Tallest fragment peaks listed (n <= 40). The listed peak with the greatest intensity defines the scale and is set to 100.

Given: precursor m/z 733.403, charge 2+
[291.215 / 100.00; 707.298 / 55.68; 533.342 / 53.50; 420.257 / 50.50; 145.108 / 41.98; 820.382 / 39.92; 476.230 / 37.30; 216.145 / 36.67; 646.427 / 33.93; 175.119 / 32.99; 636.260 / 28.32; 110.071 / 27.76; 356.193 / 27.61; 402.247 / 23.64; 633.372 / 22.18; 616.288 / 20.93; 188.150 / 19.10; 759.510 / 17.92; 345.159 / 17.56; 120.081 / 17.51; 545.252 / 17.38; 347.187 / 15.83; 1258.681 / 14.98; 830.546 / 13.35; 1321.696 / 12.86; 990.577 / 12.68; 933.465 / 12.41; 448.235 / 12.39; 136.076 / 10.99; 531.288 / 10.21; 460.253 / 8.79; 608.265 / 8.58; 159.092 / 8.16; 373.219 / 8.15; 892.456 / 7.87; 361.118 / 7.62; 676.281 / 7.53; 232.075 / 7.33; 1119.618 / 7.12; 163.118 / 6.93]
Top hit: [iTRAQ4plex]-AMEC[Carbamidomethyl]ALLLEK[iTRAQ4plex] [secure, 99%]
PTMs: an iTRAQ 4-plex tag on the N-terminus, carbamidomethylation on C4 and an iTRAQ 4-plex tag on K10
Chemical formula: C58[13C]6H112N14[15N]2O18S2
Matched intensity: 71%
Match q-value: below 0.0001
Organism: Mus musculus
Observed mass: 1464.791 Da
Order not fixed by the main ion series: none
Ions assigned: 291.215: y1, 420.257: y2, 533.342: y3, 646.427: y4, 759.510: y5, 830.546: y6, 990.577: y7, 1119.618: y8, 216.145: b1, 347.187: b2, 476.230: b3, 636.260: b4, 707.298: b5, 820.382: b6, 933.465: b7, 402.247: y2-H2O, 188.150: a1, 448.235: a3, 608.265: a4, 232.075: internal C[Carbamidomethyl]A, 345.159: internal C[Carbamidomethyl]AL, 361.118: internal EC[Carbamidomethyl]A, 145.108: whole tag

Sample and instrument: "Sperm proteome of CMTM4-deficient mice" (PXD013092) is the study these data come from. Organism(s): Mus musculus. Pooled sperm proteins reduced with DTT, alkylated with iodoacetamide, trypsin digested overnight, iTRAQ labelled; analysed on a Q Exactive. Recorded for this sample: material: sperm; itraq mix: Cmtm4 knockout and wild type. Digestion of the proteins employed trypsin. The mass spectrometer used for acquisition was Q Exactive.